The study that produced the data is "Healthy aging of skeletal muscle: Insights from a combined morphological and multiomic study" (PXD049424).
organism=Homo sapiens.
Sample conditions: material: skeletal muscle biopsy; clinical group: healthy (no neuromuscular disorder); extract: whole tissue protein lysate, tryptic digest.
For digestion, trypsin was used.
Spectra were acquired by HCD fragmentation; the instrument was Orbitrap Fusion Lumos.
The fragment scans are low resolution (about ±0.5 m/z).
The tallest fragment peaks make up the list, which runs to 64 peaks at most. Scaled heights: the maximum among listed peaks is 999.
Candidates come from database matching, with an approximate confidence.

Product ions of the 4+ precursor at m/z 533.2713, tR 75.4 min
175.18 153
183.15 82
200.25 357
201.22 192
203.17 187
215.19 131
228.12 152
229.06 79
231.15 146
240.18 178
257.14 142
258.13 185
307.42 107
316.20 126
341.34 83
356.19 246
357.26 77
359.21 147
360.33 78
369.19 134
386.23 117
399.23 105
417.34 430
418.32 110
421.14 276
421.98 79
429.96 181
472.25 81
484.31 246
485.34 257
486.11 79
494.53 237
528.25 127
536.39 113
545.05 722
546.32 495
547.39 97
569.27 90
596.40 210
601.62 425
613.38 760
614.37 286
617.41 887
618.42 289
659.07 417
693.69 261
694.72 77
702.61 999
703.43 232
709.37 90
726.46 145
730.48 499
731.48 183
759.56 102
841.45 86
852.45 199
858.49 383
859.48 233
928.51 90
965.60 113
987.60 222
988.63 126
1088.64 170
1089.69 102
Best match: NLQQEISDLTEQ(+0.98)IAEGGKR
P(correct): 80%
Alternatives: NLQQEISDLTEQIAEGGKR at M+1, 5%
Either deamidation, or the instrument picked a heavier isotope.
Peaks accounted for, assuming the first: y(13)²⁺ = 702.61; y(6) = 617.41; b(5) = 613.38; y(10)²⁺ = 545.05; y(7) = 730.48; y(5) = 546.32; y(4) = 417.34; y(11)²⁺ = 601.62; a(2) = 200.25; y(6) 13C = 618.42; b(5) 13C = 614.37; b(3) = 356.19; b(4) = 484.31; y(8) = 859.48; y(7) 13C = 731.48; y(1) = 175.18; b(2) = 228.12; b(6) = 726.46; y(4) 13C = 418.32; y(14)²⁺ = 759.56; y(5) 13C = 547.39; b(6)-NH3 = 709.37; b(8) = 928.51; y(3) = 360.33; b(3) 13C = 357.26